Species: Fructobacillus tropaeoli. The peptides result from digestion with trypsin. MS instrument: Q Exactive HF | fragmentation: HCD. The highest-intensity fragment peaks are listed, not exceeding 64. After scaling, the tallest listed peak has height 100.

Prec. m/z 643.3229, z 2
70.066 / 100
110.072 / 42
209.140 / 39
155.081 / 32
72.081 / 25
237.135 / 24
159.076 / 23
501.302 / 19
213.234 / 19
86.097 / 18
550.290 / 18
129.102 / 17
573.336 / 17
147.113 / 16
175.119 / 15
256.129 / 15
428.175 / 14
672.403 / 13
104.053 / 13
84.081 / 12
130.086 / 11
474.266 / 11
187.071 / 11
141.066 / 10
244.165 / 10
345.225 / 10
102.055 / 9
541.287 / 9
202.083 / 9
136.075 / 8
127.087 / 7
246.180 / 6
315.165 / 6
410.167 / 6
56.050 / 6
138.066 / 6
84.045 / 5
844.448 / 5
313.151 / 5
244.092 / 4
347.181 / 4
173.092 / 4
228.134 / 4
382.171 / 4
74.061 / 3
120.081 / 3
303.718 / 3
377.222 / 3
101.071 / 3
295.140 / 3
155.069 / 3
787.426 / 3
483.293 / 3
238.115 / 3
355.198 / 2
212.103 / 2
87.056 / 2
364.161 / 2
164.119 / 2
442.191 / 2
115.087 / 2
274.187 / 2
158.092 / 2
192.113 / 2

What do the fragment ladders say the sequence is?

The neutral mass is 1284.631 Da for the 2+ precursor at m/z 643.3229.

Starting from water plus a proton (19.018), the y series reads from the C-terminus:
y1 175.119: +156.101 = R
y2 274.187: +99.068 = V
y3 345.225: +71.038 = A
y4 474.266: +129.041 = E
y5 573.336: +99.070 = V
y6 672.403: +99.067 = V
y7 787.426: +115.023 = D
y8 844.448: +57.022 = G
Subtract the last y ion from the whole peptide (MH+): 441.19 = a gap (residues unknown)

Reading from the N-terminal end, the b series starts at a proton (1.007):
b ion 187.071: +186.064 = maybe W, or A + D, or E + G; order not shown
b ion 442.191: +255.120 = a gap (residues unknown)

What the steps support is <gap 186.064><gap 255.120>GDVVEAVR; they leave the rest open.

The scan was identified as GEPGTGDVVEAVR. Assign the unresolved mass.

- GE: calculated 186.064, observed 186.064
- PGT: calculated 255.122, observed 255.120
Whole peptide: calculated 1284.631 Da, measured 1284.631.

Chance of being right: 99%
Ion assignments: 70.066 [imm P] | 72.081 [imm V] | 159.076 [a(2)] | 550.290 [y(11)^2] | 573.336 [y(5)] | 175.119 [y(1)] | 256.129 [a(3)] | 428.175 [int. PGTGD] | 672.403 [y(6)] | 474.266 [y(4)] | 187.071 [b(2)] | 345.225 [y(3)] | 102.055 [imm E] | 541.287 [y(11)-H2O^2] | 84.045 [imm E-H2O] | 844.448 [y(8)] | 313.151 [int. PGTG] | 74.061 [imm T] | 787.426 [y(7)] | 442.191 [b(5)] | 274.187 [y(2)] | 158.092 [y(1)-NH3]